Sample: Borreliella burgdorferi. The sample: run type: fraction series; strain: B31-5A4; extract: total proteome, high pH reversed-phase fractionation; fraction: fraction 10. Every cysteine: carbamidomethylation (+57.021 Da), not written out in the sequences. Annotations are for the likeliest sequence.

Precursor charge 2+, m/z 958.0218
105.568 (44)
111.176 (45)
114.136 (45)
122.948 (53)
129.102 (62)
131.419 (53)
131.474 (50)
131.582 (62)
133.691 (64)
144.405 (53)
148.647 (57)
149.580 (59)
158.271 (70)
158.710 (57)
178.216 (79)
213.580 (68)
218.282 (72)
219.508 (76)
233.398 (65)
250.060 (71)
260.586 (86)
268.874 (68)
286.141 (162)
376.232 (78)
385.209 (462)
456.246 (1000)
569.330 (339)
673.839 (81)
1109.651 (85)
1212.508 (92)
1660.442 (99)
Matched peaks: nothing assigned
Interpretation: none found
Measured neutral mass: 1914.029 Da